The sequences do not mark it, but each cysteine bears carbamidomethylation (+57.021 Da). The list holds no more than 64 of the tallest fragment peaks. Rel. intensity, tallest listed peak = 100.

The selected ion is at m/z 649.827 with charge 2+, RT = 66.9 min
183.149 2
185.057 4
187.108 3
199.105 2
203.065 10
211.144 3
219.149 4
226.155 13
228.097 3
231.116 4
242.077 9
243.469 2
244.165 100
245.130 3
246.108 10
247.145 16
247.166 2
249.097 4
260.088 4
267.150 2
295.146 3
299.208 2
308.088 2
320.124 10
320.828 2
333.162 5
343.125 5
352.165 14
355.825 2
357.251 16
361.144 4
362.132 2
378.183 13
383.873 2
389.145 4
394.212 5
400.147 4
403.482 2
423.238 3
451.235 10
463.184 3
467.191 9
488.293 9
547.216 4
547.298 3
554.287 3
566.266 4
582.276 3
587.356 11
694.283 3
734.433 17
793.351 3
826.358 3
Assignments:
  244.165 y2
  357.251 y3
  488.293 y4
  587.356 y5
  734.433 y6
  246.108 b3
  226.155 y2-H2O
  228.097 b3-H2O
  343.125 b4-H2O
  400.147 b5-H2O
  547.216 b6-H2O
  694.283 b7-H2O
  793.351 b8-H2O
  183.149 int. LP-CO
  185.057 int. SD-H2O
  203.065 int. SD
  211.144 int. LP
  219.149 int. FV-CO
  231.116 int. VM
  242.077 int. GSD-H2O
  247.145 int. FV
  260.088 int. GSD
  267.150 int. FF-CO
  295.146 int. FF
  320.124 int. DGF
  352.165 int. GFF
  378.183 int. FVM
  394.212 int. FFV
  451.235 int. GFFV
  467.191 int. DGFF
Best candidate: TGSDGFFVMLPK
Probability correct: 99%
Elemental formula: C60H91N13O17S
Monoisotopic mass: 1297.6377 Da
Share of listed intensity explained: 83%
Bonds covered: 6 of 11
Source protein: Uncharacterized protein (LMXM_25_2090, E9AXU1)
Position in protein: 139-150
Species: Leishmania mexicana
Observed mass: 1297.639 Da

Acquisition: Source species: Leishmania mexicana MHOM/GT/2001/U1103. The study asks how loss of the axonemal protein CFAP44 changes the protein composition of the Leishmania mexicana flagellar axoneme. Flagellar skeletons were purified from CFAP44 knockout promastigotes and the parental Cas9 T7 line and compared by label-free quantitative proteomics. Conditions of this sample: strain: MHOM/GT/2001/U1103 Cas9 T7; material: flagellar skeletons (axonemes) of promastigotes; genotype: parental (Cas9 T7); extract: detergent- and salt-insoluble flagellar skeleton fraction. The digest was prepared with trypsin. Instrument and fragmentation method: Q Exactive, HCD.